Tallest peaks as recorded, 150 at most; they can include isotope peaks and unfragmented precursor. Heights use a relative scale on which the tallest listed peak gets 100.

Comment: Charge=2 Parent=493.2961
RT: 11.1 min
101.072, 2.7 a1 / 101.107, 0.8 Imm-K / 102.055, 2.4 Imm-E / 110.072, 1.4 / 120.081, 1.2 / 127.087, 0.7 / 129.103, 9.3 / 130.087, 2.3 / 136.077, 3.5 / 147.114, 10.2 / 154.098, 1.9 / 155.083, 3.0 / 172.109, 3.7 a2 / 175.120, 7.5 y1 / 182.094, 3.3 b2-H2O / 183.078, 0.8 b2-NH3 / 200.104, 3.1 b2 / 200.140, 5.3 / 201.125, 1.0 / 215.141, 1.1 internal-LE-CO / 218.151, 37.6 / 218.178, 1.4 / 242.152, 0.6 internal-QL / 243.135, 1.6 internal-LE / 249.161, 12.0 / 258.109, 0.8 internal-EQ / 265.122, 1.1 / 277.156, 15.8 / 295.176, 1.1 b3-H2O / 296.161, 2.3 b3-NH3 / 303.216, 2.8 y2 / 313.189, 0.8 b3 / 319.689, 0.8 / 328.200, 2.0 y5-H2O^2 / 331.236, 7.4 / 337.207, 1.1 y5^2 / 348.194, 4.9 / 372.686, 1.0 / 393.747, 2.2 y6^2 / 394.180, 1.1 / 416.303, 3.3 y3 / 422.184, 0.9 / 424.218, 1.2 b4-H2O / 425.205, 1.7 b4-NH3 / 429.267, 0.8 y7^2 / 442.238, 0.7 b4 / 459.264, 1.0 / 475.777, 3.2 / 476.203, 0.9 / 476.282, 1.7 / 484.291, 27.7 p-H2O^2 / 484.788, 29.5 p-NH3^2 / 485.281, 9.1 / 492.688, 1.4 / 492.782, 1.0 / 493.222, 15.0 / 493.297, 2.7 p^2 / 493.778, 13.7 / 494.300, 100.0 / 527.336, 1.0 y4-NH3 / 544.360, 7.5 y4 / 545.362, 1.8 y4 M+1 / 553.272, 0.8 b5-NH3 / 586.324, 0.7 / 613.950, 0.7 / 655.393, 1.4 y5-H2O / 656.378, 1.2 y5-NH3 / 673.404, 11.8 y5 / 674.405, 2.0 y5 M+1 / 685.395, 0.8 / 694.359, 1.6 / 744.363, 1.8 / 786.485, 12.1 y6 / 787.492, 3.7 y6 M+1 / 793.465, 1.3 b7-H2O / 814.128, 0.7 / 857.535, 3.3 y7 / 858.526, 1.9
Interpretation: QALEQLKR, 0.99
Molecular formula: C42H76N14O13 | Monoisotopic mass: 984.5716 Da | Share of listed intensity explained: 36% | Bonds covered: 7 of 7 | Protein match: Flagellar Assembly Protein A N-terminal region domain-containing protein (SAMN02745219_01335, A0A1M6EZ79) | Location: 279-286 | Precursor neutral mass: 984.578 Da | Order not shown by the fragments: none

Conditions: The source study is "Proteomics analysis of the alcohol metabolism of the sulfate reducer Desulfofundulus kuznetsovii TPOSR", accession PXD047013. The sample was prepared from Desulfofundulus sp. TPOSR. Sample conditions: strain: TPOSR (DSM 110707); genome: GCF_011393055.1; material: cells; treatment: methanol (20 mM) as electron donor; time: mid-exponential phase. The enzyme used for digestion was trypsin. Setup: Orbitrap Exploris 480, HCD.